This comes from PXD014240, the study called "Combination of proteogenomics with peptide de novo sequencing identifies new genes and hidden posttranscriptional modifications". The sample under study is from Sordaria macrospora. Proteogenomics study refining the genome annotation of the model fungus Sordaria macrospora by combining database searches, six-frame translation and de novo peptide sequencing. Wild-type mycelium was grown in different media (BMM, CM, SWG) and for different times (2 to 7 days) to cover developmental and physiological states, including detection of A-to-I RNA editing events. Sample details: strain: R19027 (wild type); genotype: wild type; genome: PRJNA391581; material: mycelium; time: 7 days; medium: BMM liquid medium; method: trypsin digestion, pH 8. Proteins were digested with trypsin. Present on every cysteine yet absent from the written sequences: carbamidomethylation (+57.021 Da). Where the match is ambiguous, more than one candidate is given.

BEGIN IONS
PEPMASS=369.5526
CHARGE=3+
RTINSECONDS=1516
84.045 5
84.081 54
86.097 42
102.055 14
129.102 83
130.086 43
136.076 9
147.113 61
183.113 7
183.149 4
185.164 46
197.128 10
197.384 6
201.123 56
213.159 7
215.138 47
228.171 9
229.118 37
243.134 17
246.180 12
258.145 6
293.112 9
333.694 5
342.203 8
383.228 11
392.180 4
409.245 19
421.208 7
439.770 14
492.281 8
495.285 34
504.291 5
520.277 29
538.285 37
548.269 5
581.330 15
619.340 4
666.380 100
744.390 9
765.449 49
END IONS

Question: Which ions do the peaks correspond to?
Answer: {"147.113": "y_1 +K", "246.180": "y_2 +V", "409.245": "y_3 +Y", "538.285": "y_4 +E", "666.380": "y_5 +K", "333.694": "y_5²⁺", "765.449": "y_6 +V", "383.228": "y_6²⁺", "439.770": "y_7²⁺ +L", "504.291": "y_8²⁺ +E", "229.118": "b_2 +VE", "342.203": "b_3 +L", "129.102": "y_1-H2O", "130.086": "y_1-NH3", "228.171": "y_2-H2O", "520.277": "y_4-H2O", "495.285": "y_8-H2O²⁺", "201.123": "a_2", "185.164": "internal LV-CO", "213.159": "internal LV", "215.138": "internal EL-CO", "243.134": "internal EL", "258.145": "internal KE", "293.112": "internal EY", "392.180": "internal EYV", "421.208": "internal KEY", "84.045": "immonium E-H2O", "84.081": "immonium K-NH3", "86.097": "immonium L/I", "102.055": "immonium E", "136.076": "immonium Y"}

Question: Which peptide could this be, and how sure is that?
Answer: {"VELVKEYVK": 0.99}

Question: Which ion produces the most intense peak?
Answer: The signal at m/z 666.380 corresponds to y_5, namely the last 5 residues (KEYVK), charge 1+.

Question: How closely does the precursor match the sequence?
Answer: The m/z calculates to 369.5534, so the error is -2.1 ppm.

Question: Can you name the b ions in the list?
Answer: b2 and b3.

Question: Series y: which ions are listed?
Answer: y1, y2, y3, y4, y5, y6, y7 and y8.